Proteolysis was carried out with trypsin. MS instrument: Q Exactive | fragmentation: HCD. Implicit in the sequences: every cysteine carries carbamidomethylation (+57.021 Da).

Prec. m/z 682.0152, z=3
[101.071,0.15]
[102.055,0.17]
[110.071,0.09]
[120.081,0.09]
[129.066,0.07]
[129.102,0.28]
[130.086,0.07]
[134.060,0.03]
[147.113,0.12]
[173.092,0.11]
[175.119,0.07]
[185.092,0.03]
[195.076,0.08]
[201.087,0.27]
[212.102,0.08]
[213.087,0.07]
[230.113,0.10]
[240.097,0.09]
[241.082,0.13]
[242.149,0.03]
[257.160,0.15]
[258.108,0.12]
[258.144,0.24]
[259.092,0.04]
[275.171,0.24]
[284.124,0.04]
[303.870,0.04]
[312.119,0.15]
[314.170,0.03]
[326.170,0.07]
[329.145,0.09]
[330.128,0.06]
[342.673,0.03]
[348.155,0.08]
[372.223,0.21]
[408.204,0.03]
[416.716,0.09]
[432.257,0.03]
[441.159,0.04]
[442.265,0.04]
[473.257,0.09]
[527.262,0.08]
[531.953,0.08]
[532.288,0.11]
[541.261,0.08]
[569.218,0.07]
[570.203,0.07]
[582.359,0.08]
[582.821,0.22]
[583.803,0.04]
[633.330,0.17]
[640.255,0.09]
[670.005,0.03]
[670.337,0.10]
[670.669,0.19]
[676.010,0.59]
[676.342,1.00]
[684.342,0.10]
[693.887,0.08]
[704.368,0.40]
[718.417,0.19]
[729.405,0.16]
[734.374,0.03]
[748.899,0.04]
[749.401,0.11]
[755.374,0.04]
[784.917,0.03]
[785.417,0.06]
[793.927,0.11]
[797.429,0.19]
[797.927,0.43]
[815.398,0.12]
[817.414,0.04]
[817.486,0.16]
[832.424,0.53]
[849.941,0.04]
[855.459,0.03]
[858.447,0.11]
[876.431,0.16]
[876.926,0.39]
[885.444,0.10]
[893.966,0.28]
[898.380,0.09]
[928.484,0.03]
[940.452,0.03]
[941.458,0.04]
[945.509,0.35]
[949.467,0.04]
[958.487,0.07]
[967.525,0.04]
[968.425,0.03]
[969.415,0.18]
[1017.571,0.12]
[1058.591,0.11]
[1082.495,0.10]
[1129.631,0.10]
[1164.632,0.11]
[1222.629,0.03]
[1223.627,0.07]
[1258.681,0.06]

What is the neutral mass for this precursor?
2043.024 Da [(m/z − 1.00728) × 3].

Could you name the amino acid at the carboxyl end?
K, lysine.

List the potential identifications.
QEAEEAKEALLQASRDQK, probability 99%

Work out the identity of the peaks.
a1 at 101.071; imm. E at 102.055; y1-H2O at 129.102; y1-NH3 at 130.086; y1 at 147.113; internal EA-CO at 173.092; internal EA at 201.087; a2 at 230.113; b2-H2O at 240.097; b2-NH3 at 241.082; internal LQ at 242.149; y2-H2O at 257.160; b2 at 258.108; y2-NH3 at 258.144; internal EE at 259.092; y2 at 275.171; b3-NH3 at 312.119; internal EAL at 314.170; b3 at 329.145; internal EAE at 330.128; y7-NH3++ at 408.204; y7++ at 416.716; b4-NH3 at 441.159; internal KEAL at 442.265; y8++ at 473.257; b10-H2O++ at 541.261; b5-H2O at 569.218; b5-NH3 at 570.203; y5 at 633.330; b6-H2O at 640.255; parent-H2O+++ at 676.010; parent-NH3+++ at 676.342; y12++ at 693.887; y6 at 704.368; y13++ at 729.405; y14-H2O++ at 784.917; y14-NH3++ at 785.417; y14++ at 793.927; y7-NH3 at 815.398; y7 at 832.424; y15-NH3++ at 849.941; y15++ at 858.447; b16-H2O++ at 876.431; b16-NH3++ at 876.926; y16++ at 893.966; b8-NH3 at 898.380; y8-NH3 at 928.484; b17-H2O++ at 940.452; y8 at 945.509; b17++ at 949.467; y17++ at 958.487; b9-H2O at 968.425; b9-NH3 at 969.415; y9 at 1058.591; b10-NH3 at 1082.495; y10 at 1129.631; y11 at 1258.681

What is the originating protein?
Moesin (MSN, P26038), residues 394 to 411.

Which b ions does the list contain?
b2, b3 and b17.

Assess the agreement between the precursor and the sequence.
m/z (calc) = 682.0150; error = +0.2 ppm.

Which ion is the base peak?
What appears at m/z 676.342 is parent-NH3+++, namely the whole peptide after loss of ammonia.